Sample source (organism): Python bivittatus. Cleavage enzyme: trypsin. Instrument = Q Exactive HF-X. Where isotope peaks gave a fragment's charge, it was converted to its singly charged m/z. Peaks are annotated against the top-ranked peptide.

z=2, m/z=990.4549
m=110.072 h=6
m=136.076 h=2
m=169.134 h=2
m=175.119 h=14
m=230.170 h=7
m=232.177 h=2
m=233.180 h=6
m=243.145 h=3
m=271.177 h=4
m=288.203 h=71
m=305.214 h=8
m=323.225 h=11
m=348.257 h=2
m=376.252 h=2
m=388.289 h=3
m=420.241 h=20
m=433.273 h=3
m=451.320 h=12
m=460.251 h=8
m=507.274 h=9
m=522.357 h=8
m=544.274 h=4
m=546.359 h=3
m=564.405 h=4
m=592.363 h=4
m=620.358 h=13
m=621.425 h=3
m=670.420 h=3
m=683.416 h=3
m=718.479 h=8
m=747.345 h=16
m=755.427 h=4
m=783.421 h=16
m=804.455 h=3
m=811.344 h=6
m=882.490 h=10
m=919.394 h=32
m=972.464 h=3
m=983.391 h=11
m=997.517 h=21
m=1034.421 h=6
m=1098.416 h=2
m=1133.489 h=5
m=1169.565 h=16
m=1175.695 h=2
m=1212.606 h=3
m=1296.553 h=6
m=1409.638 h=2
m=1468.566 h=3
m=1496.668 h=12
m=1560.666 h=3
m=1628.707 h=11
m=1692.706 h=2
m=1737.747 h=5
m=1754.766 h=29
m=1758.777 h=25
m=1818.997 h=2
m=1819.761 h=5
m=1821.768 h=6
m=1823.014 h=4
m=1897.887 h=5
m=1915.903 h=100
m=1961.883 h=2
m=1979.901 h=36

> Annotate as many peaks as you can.
136.076 is immonium Y; 175.119 is y(1); 271.177 is y(2)-NH3; 288.203 is y(2); 305.214 is cleaved tag; 420.241 is b(1); 507.274 is b(2); 592.363 is a(3); 620.358 is b(3); 747.345 is y(6)-CH4SO; 755.427 is a(4); 783.421 is b(4); 811.344 is y(6); 882.490 is b(5); 919.394 is y(8)-CH4SO; 983.391 is y(8); 997.517 is b(6); 1034.421 is y(9)-CH4SO; 1098.416 is y(9); 1133.489 is y(10)-CH4SO; 1169.565 is b(8); 1296.553 is y(11)-CH4SO; 1409.638 is y(12)-CH4SO; 1496.668 is y(13)-CH4SO; 1560.666 is y(13); 1628.707 is b(12)-CH4SO; 1692.706 is b(12); 1979.901 is p

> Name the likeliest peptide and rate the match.
[+304.2071]-DSLYVDGDC[+57.0215]TM[+15.9949]DIR 99%

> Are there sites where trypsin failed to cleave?
No site was missed.

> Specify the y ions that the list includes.
y1, y2, y6, y8, y9 and y13.

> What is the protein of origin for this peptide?
Profilin (PFN2, A0A9F2QZG4), residues 76 to 89.